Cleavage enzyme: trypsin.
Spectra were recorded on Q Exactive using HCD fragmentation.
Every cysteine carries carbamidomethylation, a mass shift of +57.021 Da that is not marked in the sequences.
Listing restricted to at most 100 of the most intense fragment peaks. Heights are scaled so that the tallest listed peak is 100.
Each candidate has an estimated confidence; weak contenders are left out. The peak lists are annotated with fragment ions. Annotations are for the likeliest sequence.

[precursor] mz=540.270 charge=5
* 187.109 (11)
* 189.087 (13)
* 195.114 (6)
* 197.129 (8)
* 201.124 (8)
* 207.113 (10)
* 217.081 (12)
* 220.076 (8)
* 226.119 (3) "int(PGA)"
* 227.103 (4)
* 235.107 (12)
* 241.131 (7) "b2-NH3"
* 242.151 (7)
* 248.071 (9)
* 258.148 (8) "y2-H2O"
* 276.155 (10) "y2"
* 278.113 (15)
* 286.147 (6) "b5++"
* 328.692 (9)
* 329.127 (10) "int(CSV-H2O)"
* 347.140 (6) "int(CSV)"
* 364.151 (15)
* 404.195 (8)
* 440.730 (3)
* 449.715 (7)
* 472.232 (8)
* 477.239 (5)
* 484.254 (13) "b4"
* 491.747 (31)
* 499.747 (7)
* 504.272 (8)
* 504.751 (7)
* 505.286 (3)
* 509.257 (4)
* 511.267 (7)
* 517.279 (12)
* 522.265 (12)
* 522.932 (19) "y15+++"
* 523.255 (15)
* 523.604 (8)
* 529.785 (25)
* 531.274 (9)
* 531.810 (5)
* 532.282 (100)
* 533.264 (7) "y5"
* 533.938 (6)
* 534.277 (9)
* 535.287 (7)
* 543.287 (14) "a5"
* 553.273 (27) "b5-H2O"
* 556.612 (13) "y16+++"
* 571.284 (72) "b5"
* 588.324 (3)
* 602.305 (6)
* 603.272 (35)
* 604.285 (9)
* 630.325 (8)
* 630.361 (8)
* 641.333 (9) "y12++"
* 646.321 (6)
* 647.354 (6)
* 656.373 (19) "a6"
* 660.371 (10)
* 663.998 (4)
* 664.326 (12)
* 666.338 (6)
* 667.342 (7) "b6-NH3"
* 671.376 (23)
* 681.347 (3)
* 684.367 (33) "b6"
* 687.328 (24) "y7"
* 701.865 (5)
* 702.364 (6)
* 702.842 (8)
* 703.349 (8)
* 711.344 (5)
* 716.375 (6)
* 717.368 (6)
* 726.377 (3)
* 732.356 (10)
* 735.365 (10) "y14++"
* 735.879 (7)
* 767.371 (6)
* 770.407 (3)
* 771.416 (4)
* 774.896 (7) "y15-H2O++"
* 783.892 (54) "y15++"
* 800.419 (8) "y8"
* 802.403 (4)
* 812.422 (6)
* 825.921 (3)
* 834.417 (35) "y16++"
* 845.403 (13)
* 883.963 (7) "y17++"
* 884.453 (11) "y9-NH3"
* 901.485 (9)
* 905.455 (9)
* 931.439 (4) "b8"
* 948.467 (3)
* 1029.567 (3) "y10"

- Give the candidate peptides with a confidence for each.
  TRPESICSVTPSTHDKTLGPGAEEK [almost certain, 99%]
Apparently also in the isolation window: YAEIPDESR (2+, m/z 540.25): b2 235.107, b3 364.151, b4 477.239, y5 603.272, y7 845.403